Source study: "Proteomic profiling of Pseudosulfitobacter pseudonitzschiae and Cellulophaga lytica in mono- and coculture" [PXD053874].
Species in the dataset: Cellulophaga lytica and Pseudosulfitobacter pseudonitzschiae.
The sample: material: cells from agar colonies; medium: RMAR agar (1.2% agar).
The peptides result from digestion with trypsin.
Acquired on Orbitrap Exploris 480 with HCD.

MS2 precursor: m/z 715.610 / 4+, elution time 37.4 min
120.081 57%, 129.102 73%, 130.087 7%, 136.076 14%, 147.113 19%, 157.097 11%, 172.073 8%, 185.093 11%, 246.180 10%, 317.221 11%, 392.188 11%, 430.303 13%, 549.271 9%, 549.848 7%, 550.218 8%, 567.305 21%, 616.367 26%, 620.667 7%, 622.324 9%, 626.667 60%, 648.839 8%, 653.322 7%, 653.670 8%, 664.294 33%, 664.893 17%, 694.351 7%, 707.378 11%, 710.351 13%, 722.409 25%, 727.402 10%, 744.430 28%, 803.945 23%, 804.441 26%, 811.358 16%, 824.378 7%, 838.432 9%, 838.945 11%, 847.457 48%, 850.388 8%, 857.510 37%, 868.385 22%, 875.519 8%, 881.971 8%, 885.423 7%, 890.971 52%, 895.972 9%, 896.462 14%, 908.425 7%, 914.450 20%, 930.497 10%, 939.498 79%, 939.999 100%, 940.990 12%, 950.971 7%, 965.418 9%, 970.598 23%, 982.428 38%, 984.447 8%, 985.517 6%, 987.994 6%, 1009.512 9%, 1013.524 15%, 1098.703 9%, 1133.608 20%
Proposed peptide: GTKFDDFGNPSSYDTEKILQGELGIK (prob. 0.99)
PTMs: none; Chemical formula: C127H195N31O44; Calculated mass: 2858.3974 Da; Cleavages seen: 18 of 25; From protein: TonB-dependent receptor plug (Celly_0703, F0RBS1); Location: 639-664; Residues the ladder does not order: G1-D5, T15-E16, G21-E22, G24-I25
Peaks accounted for: y1 (147.113); y3 (317.221); y4 (430.303); y6 (616.367); y7 (744.430); y8 (857.510); y9 (970.598); y10 (1098.703); y10++ (549.848); y12++ (664.893); y13++ (722.409); y14++ (803.945); y15++ (847.457); y16++ (890.971); y17++ (939.498); y17+++ (626.667); b5 (549.271); b6 (664.294); b7 (811.358); b8 (868.385); b9 (982.428); y1-H2O (129.102); y1-NH3 (130.087); y7-NH3 (727.402); y15-NH3++ (838.945); y16-H2O++ (881.971); y17-H2O++ (930.497); y18-NH3++ (987.994); int(PS-CO) (157.097); int(GN) (172.073); int(PS) (185.093); int(PSSYD) (550.218); imm F (120.081); imm Y (136.076); y14++ isotope (804.441); y17++ isotope (939.999)